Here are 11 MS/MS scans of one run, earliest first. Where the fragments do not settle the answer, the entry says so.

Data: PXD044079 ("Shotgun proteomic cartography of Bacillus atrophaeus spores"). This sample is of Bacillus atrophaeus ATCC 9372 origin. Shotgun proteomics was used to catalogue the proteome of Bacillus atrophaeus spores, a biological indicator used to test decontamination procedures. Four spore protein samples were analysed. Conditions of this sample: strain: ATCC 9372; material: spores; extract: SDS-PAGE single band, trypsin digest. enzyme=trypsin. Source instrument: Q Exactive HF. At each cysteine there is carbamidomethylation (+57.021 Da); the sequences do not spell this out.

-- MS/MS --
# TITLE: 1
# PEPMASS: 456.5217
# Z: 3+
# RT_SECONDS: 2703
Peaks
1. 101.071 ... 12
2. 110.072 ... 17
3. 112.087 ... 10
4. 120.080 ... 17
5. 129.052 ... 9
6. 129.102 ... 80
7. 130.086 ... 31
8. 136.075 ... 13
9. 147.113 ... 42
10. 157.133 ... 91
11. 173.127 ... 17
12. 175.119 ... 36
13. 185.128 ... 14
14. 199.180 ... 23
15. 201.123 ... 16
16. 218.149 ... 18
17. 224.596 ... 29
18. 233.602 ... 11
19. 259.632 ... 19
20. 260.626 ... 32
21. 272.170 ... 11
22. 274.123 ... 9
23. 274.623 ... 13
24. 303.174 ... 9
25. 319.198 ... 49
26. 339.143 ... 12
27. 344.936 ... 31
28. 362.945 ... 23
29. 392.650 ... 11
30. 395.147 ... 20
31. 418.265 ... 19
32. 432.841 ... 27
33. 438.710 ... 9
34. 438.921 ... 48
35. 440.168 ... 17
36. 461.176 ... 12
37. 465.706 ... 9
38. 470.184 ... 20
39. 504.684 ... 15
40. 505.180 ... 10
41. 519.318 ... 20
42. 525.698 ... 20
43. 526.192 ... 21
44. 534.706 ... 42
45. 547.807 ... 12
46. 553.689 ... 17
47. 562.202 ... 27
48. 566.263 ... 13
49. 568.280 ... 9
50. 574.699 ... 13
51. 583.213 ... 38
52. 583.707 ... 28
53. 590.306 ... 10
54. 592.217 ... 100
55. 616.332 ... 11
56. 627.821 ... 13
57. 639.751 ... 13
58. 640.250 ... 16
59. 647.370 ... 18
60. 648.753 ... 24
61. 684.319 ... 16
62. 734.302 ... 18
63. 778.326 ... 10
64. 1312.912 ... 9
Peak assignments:
* 175.119 = y1 +R
* 303.174 = y2 +Q
* 534.706 = y8++
* 592.217 = y9++ +D
* 395.147 = y9+++
* 648.753 = y10++ +L
* 432.841 = y10+++
* 185.128 = b2 +AL
* 525.698 = y8-H2O++
* 526.192 = y8-NH3++
* 583.213 = y9-H2O++
* 583.707 = y9-NH3++
* 639.751 = y10-H2O++
* 640.250 = y10-NH3++
* 157.133 = a2
* 101.071 = immonium Q
* 110.072 = immonium H
* 112.087 = immonium R-NH3
Proposed sequence: ALDEAMHQMQR with a calcium ion in place of two protons (+37.947 Da); the site is not settled (probable)

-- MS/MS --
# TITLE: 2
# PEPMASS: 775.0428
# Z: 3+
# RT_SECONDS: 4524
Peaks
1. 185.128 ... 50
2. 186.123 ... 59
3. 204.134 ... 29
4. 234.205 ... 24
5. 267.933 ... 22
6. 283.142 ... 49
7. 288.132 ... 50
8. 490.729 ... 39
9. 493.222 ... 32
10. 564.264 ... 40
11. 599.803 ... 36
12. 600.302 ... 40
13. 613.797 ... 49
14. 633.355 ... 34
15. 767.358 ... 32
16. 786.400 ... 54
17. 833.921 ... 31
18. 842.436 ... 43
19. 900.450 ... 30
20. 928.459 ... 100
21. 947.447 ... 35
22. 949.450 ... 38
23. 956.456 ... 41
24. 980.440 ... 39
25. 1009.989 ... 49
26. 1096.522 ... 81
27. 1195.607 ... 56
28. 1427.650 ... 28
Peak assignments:
* 204.134 = y3++ +FLK
* 633.355 = y5 +PE
* 949.450 = y8 +DNS
* 1096.522 = y9 +F
* 1195.607 = y10 +V
* 980.440 = b9
* 490.729 = b9++
* 564.264 = b10++ +F
* 613.797 = b11++ +V
Proposed sequence: AAHRKEGDDFVFDNSPEFLK via the M+1 peak (probable)

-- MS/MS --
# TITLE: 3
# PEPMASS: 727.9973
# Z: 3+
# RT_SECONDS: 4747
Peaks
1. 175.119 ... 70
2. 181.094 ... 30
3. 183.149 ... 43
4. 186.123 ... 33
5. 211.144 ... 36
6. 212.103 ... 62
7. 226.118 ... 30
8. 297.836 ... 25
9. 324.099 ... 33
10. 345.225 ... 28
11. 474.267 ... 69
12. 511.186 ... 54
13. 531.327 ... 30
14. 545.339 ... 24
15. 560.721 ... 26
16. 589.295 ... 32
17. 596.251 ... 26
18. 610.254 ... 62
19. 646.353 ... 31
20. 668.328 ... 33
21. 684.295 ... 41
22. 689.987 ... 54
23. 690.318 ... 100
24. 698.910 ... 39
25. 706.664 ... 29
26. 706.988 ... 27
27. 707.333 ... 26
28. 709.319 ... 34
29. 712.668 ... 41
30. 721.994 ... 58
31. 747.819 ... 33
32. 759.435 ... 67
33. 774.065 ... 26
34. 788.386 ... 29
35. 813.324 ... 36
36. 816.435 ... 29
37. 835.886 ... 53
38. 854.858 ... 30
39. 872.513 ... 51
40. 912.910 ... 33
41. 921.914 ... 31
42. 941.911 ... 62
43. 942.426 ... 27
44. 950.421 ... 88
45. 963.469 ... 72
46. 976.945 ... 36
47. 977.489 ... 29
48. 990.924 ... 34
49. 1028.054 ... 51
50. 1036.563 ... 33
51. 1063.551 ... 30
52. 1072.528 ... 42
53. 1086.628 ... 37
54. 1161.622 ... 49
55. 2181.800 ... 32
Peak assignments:
* 175.119 = y1 +R
* 345.225 = y3 +GL
* 474.267 = y4 +E
* 589.295 = y5 +D
* 816.435 = y7 +QV
* 1161.622 = y10 +VVF
* 835.886 = y16++
* 921.914 = y18++ +GD
* 950.421 = y19++ +G
* 689.987 = y21+++ +PA
* 212.103 = b3 +GGP
* 511.186 = b13++
* 560.721 = b14++ +V
* 610.254 = b15++ +V
* 747.819 = b17++ +FQ
* 854.858 = b19++ +VD
* 912.910 = y18-H2O++
* 941.911 = y19-NH3++
* 976.945 = y20-H2O++
* 721.994 = precursor-H2O+++
* 226.118 = int GPA
* 690.318 = y21+++ iso1
Proposed sequence: GGPAGGDGGKGGDVVFQVDEGLR, carrying a calcium ion in place of two protons (+37.947 Da) at an undetermined site (probable)

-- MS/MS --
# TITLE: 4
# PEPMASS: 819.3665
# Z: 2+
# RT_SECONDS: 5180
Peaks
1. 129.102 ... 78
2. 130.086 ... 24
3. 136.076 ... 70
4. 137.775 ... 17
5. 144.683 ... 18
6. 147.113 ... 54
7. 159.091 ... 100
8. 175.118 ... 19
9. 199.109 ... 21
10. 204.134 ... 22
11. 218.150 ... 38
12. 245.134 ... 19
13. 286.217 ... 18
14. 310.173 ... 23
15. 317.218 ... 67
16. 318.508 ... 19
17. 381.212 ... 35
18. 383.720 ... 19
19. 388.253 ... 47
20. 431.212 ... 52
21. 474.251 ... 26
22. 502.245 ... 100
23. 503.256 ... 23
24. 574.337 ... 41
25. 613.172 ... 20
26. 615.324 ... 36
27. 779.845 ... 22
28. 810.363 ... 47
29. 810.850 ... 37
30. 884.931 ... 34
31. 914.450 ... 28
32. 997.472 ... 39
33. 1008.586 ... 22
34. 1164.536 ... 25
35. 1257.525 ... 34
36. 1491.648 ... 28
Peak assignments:
* 147.113 = y1 +K
* 218.150 = y2 +A
* 381.212 = y3 +Y
* 914.450 = y8
* 1257.525 = b11
* 129.102 = y1-H2O
* 130.086 = y1-NH3
* 810.363 = precursor-H2O++
* 810.850 = precursor-NH3++
* 136.076 = immonium Y
Proposed sequence: ENTEDIYAGIEYAK and a sodium ion in place of a proton (+21.982 Da), position not fixed by the fragments (possible)

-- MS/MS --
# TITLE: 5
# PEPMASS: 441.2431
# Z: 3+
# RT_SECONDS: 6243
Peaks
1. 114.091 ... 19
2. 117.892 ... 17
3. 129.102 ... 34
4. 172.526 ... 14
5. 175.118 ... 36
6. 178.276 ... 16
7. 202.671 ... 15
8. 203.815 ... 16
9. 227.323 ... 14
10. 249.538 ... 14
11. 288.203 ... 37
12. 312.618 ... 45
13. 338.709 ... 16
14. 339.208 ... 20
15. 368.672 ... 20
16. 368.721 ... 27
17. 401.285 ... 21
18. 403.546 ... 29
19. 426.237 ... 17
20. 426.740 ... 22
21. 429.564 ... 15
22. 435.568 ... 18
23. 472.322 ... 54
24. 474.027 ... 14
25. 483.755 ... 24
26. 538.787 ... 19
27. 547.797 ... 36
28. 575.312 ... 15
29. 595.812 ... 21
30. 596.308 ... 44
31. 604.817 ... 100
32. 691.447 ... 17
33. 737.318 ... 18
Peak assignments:
* 175.118 = y1 +R
* 288.203 = y2 +L
* 401.285 = y3 +I
* 472.322 = y4 +A
* 426.237 = y7++ +D[Cation:Ca]IL
* 483.755 = y8++ +D
* 547.797 = y9++ +K
* 604.817 = y10++ +N
* 403.546 = y10+++
* 312.618 = b5++
* 737.318 = b6 +I
* 538.787 = y9-H2O++
* 595.812 = y10-H2O++
* 596.308 = y10-NH3++
* 339.208 = b3-NH3
* 435.568 = precursor-NH3+++
Proposed sequence: LNKDDILAILR with a calcium ion in place of two protons (+37.947 Da) (unlocalised) (probable)

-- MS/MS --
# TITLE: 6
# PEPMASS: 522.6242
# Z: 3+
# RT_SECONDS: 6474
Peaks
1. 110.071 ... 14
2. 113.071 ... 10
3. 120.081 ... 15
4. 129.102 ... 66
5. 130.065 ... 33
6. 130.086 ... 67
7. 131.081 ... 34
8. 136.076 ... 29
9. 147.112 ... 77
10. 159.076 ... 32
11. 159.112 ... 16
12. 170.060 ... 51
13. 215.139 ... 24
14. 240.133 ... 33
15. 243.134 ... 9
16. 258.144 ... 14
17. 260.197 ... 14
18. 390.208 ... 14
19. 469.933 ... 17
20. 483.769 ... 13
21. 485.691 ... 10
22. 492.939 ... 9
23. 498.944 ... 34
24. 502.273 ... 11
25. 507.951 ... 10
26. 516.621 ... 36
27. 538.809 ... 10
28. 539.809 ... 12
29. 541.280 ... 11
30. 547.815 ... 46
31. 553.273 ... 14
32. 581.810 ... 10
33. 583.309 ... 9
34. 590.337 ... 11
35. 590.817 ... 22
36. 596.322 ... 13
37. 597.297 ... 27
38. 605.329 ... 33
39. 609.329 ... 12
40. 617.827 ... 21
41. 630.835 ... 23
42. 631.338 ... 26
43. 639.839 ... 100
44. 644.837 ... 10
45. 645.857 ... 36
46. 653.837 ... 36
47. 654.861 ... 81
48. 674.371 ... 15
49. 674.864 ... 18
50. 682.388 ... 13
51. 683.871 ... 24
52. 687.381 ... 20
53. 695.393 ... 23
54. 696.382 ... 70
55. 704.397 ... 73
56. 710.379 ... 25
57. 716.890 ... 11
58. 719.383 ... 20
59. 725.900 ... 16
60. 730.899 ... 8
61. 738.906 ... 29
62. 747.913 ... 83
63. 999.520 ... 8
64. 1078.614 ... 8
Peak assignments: none
Proposed sequence: no reliable match

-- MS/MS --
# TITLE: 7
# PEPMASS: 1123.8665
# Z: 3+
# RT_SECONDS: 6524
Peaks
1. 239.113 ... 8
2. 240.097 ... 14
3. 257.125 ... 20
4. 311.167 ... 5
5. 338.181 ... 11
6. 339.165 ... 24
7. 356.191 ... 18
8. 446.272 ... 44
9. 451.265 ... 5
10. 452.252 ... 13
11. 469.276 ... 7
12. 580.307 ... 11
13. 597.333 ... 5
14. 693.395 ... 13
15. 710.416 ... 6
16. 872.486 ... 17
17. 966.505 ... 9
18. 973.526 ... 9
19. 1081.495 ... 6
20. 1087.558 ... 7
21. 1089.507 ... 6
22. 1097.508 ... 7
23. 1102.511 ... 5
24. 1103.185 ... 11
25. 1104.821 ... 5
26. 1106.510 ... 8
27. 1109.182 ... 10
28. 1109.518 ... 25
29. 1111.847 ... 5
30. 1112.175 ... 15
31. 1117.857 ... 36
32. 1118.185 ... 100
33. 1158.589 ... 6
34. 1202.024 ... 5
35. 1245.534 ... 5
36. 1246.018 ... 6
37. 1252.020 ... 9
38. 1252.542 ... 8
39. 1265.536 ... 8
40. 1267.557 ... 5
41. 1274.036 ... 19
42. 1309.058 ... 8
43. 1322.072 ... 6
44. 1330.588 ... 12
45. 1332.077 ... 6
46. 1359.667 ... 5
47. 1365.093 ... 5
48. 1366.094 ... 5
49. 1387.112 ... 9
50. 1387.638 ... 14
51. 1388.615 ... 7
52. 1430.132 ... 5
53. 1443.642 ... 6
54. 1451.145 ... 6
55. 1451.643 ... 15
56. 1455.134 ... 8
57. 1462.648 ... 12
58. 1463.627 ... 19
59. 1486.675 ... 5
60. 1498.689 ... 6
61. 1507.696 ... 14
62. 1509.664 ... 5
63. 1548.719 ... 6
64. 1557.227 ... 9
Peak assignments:
* 446.272 = y4
* 872.486 = y8
* 973.526 = y9 +T
* 1087.558 = y10 +N
* 1158.589 = y11 +A
* 1359.667 = y13 +SN
* 1202.024 = y24++
* 1245.534 = y25++ +S
* 1274.036 = y26++ +G
* 1330.588 = y27++ +L
* 1387.112 = y28++ +L
* 1451.145 = y29++ +Q
* 1507.696 = y30++ +L
* 1557.227 = y31++ +V
* 257.125 = b2 +QQ
* 356.191 = b3 +V
* 469.276 = b4 +L
* 597.333 = b5 +Q
* 710.416 = b6 +L
* 1265.536 = y26-NH3++
* 1322.072 = y27-NH3++
* 1498.689 = y30-H2O++
* 1548.719 = y31-NH3++
* 239.113 = b2-H2O
* 240.097 = b2-NH3
* 338.181 = b3-H2O
* 339.165 = b3-NH3
* 451.265 = b4-H2O
* 452.252 = b4-NH3
* 580.307 = b5-NH3
* 693.395 = b6-NH3
* 1117.857 = precursor-H2O+++
* 1118.185 = precursor-NH3+++
* 1451.643 = y29++ iso1
Proposed sequence: QQVLQLLGSNETGSSASGTNSNANTPTLDSLAR, carrying a calcium ion in place of two protons (+37.947 Da) at an undetermined site (possible)

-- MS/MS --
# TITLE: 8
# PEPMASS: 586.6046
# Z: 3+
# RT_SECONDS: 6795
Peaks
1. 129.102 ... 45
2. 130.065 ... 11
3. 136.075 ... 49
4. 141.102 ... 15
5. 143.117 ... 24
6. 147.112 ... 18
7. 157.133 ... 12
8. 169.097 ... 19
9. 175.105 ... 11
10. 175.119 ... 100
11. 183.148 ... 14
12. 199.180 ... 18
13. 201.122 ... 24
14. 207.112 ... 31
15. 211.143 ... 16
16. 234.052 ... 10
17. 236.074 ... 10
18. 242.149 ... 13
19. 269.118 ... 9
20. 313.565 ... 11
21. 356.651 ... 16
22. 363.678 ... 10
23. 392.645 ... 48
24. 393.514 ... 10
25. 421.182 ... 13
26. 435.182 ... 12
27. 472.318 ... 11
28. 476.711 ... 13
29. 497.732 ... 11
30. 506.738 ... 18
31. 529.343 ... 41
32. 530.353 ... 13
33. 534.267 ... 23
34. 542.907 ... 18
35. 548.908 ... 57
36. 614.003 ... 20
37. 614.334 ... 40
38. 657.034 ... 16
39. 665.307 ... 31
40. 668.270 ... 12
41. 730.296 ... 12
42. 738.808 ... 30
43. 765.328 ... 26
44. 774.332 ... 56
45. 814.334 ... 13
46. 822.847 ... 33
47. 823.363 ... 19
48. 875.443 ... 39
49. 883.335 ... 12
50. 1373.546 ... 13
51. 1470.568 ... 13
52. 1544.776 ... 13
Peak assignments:
* 175.119 = y1 +R
* 421.182 = y3 +MD
* 534.267 = y4 +I
* 665.307 = y5 +M
* 875.443 = y7 +PL
* 738.808 = y12++
* 774.332 = y13++ +A
* 822.847 = y14++ +P
* 548.908 = y14+++
* 211.143 = b2 +LP
* 730.296 = y12-NH3++
* 765.328 = y13-H2O++
* 814.334 = y14-NH3++
* 183.148 = a2
* 136.075 = immonium Y
Proposed sequence: LPAGEYDVPLMIMDR with a potassium ion in place of a proton (+37.956 Da) (unlocalised) (probable)

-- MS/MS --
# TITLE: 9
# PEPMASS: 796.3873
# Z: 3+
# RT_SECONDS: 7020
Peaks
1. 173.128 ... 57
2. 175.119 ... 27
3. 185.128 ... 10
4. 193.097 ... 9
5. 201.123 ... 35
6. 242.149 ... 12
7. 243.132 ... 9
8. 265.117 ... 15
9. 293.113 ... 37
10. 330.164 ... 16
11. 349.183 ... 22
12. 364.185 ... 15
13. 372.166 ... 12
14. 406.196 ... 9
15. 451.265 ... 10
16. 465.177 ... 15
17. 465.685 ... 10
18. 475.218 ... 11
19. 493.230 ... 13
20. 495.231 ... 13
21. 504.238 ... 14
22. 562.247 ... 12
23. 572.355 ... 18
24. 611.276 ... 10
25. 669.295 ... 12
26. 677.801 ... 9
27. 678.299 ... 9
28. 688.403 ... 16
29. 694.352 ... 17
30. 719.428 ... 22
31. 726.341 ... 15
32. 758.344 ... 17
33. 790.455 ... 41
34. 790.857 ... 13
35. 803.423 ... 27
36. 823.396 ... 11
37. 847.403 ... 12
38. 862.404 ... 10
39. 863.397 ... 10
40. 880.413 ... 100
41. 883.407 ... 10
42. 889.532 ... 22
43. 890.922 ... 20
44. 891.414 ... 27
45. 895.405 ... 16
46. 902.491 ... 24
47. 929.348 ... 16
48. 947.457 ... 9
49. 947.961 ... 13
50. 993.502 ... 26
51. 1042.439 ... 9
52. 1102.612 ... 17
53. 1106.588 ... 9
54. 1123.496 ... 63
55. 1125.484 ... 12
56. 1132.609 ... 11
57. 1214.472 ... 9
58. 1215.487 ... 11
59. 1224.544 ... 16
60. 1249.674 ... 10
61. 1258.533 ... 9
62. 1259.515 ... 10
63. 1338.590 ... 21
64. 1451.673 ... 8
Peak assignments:
* 175.119 = y1 +R
* 349.183 = y3 +SS
* 611.276 = y5 +FD
* 758.344 = y6 +F
* 895.405 = y7 +H
* 1123.496 = y9 +PM
* 562.247 = y9++
* 1224.544 = y10 +T
* 1338.590 = y11 +N
* 1451.673 = y12 +L
* 726.341 = y12++
* 790.857 = y13++ +E
* 847.403 = y14++ +L
* 890.922 = y15++ +S
* 947.457 = y16++ +L
* 201.123 = b2 +SL
* 364.185 = b3 +Y
* 493.230 = b4 +E
* 475.218 = b4-H2O
* 173.128 = a2
* 330.164 = int ELS
* 406.196 = int LYE
* 947.961 = y16++ iso1
Proposed sequence: SLYELSLELNTPMHFFDSSR via the M+1 peak (confident)

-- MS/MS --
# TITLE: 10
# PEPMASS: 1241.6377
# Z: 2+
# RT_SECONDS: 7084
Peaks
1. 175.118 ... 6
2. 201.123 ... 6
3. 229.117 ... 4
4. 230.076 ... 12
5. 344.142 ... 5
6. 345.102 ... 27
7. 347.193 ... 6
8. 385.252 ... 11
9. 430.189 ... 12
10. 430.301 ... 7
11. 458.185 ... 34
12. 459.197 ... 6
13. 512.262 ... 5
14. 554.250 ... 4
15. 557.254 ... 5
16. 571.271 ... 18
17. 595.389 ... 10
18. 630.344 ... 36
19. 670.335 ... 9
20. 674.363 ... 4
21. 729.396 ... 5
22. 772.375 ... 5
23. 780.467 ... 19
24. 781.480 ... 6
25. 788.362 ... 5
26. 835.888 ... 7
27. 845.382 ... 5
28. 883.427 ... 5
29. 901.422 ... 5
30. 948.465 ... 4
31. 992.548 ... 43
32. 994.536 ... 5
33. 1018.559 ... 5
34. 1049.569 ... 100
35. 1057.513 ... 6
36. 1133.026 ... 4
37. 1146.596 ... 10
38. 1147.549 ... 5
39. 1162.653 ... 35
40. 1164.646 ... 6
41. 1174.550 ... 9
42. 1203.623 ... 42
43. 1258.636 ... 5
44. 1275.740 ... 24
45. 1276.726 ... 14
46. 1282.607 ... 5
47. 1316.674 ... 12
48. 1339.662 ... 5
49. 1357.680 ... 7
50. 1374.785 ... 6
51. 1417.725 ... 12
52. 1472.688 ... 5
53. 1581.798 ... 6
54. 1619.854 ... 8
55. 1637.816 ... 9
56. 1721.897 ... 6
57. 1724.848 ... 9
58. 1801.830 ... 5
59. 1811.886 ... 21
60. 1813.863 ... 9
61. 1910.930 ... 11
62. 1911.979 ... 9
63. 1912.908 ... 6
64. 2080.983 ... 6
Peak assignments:
* 430.301 = y4
* 674.363 = y6 +ED
* 1049.569 = y9 +FEV
* 1146.596 = y10 +P
* 1203.623 = y11 +G
* 1316.674 = y12 +I
* 1417.725 = y13 +T
* 1637.816 = y15 +GY
* 1724.848 = y16 +S
* 1811.886 = y17 +S
* 1910.930 = y18 +V
* 230.076 = b2 +ND
* 345.102 = b3 +D
* 458.185 = b4 +I
* 571.271 = b5 +I
* 670.335 = b6 +V
* 901.422 = b9 +SSG
* 1619.854 = y15-H2O
* 554.250 = b5-NH3
* 883.427 = b9-H2O
* 1147.549 = b11-H2O
* 430.189 = a4
* 201.123 = int DI-CO
* 229.117 = int DI
* 344.142 = int DDI
Proposed sequence: NDDIIVSSGYTIGPFEVEDALVK via the M+1 peak (probable)

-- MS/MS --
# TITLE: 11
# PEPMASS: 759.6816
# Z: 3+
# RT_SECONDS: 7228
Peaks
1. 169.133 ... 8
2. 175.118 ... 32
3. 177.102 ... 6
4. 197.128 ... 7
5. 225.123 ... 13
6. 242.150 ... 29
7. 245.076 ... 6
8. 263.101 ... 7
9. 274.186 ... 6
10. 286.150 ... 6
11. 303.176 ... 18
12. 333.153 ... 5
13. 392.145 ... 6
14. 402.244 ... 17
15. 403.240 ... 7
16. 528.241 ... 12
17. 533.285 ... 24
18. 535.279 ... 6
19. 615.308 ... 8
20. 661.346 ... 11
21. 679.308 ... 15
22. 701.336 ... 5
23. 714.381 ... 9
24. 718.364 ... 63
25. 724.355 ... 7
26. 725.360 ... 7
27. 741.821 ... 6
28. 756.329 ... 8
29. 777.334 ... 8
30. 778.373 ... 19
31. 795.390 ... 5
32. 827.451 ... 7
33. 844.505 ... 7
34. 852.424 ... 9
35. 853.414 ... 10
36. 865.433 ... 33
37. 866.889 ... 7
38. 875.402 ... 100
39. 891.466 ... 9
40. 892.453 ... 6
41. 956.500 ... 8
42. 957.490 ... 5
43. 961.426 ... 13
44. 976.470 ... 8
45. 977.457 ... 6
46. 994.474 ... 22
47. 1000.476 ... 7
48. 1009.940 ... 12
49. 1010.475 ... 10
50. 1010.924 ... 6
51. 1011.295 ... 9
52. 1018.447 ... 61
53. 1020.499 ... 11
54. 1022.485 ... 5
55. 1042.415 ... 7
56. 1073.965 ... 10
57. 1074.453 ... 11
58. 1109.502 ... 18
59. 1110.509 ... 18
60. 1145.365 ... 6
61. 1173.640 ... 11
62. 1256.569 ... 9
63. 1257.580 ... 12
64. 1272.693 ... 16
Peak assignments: none
Proposed sequence: unassigned